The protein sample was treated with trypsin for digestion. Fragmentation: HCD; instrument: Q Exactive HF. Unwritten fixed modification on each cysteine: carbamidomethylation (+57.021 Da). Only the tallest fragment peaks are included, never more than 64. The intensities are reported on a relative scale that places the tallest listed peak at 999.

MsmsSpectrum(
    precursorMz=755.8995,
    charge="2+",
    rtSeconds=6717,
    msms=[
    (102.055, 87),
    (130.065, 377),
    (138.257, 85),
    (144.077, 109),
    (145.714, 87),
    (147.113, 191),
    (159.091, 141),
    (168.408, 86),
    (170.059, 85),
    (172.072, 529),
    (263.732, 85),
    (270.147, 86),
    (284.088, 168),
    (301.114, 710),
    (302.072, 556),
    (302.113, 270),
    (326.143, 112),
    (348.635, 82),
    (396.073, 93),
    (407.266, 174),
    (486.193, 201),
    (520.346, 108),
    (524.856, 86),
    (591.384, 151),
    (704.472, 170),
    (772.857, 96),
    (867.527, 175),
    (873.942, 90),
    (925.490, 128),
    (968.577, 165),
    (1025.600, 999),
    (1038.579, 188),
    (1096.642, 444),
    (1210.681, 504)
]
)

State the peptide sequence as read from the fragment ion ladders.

Neutral precursor mass: 1509.784 Da, from m/z 755.8995 at charge 2+.

y fragments, read from the C-terminus, starting with one water and one proton (19.018):
y1 147.113: +128.095 = K
y3 407.266: +260.153 = a gap that fits F + L/I (order open)
y4 520.346: +113.080 = L/I
y5 591.384: +71.038 = A
y6 704.472: +113.088 = L/I
y7 867.527: +163.055 = Y
y8 968.577: +101.050 = T
y9 1025.600: +57.023 = G
y10 1096.642: +71.042 = A
y11 1210.681: +114.039 = N
Last y -> MH+ (whole peptide): 300.11 = a gap that fits H + Y, or N + W (order open)

Start at 1.007 (a proton) and follow the b series from the N-terminus:
b2 172.072: +171.065 = a gap that fits G + N (order open)
b3 301.114: +129.042 = E
b5 486.193: +185.079 = a gap that fits A + N, or G + Q (order open)

Sequence with mass gaps: [171.065 Da]ENAGTYLAL[260.153 Da]K. Leu and Ile weigh the same, so both are written L.

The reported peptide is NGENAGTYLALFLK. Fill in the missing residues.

171.065 Da is NG, whose residues add up to 171.064.
260.153 Da is FL, whose residues add up to 260.152.
Its calculated mass is 1509.783 Da, and the precursor gives 1509.784.

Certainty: 99%
Peak annotations: [(102.055, "Imm-E"), (144.077, "a2"), (147.113, "y1"), (172.072, "b2"), (284.088, "b3-17"), (301.114, "b3"), (407.266, "y3"), (486.193, "b5"), (520.346, "y4"), (591.384, "y5"), (704.472, "y6"), (867.527, "y7"), (968.577, "y8"), (1025.600, "y9"), (1096.642, "y10"), (1210.681, "y11")]